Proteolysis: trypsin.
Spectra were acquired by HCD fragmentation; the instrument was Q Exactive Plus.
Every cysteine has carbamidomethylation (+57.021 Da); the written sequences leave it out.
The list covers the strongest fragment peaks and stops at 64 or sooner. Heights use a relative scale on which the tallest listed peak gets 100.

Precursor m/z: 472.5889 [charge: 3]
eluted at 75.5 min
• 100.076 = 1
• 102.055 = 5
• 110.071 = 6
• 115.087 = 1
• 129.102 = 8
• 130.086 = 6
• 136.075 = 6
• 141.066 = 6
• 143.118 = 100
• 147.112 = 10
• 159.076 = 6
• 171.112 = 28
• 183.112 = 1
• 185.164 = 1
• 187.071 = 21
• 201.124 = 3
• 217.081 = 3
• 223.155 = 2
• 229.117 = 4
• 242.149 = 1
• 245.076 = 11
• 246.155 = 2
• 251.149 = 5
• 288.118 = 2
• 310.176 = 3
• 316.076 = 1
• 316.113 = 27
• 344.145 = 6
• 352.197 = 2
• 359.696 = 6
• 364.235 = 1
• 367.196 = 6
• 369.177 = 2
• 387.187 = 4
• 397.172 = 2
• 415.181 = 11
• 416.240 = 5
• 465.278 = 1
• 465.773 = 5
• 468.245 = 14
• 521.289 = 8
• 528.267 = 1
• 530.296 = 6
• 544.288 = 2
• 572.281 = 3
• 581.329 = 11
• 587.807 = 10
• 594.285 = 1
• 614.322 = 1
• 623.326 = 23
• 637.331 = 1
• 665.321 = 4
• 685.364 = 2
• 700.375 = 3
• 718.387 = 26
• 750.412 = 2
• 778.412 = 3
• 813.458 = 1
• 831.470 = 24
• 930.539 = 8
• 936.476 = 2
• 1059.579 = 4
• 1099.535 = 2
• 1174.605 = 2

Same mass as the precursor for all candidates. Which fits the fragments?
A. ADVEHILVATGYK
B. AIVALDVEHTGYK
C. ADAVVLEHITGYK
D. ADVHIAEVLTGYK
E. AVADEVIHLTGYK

Choice E, AVADEVIHLTGYK.

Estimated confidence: secure, 99%
Fragment assignments: y(1) = 147.112; y(2) = 310.176; y(3) = 367.196; y(4) = 468.245; y(5) = 581.329; y(6) = 718.387; y(6)(2+) = 359.696; y(7) = 831.470; y(7)(2+) = 416.240; y(8) = 930.539; y(8)(2+) = 465.773; y(9) = 1059.579; y(9)(2+) = 530.296; y(10) = 1174.605; y(10)(2+) = 587.807; y(11)(2+) = 623.326; b(2) = 171.112; b(3) = 242.149; y(1)-H2O = 129.102; y(1)-NH3 = 130.086; y(6)-H2O = 700.375; y(7)-H2O = 813.458; y(9)-H2O(2+) = 521.289; y(11)-H2O(2+) = 614.322; a(2) = 143.118; int(TG-H2O) = 141.066; int(TG) = 159.076; int(AD) = 187.071; int(EV-CO) = 201.124; int(DE-CO) = 217.081; int(IH-CO) = 223.155; int(EV) = 229.117; int(DE) = 245.076; int(IH) = 251.149; int(ADE) = 316.113; int(DEV) = 344.145; int(HLT) = 352.197; int(IHL) = 364.235; int(VADE) = 415.181; int(IHLT) = 465.278; immonium E = 102.055; immonium H = 110.071; immonium Y = 136.075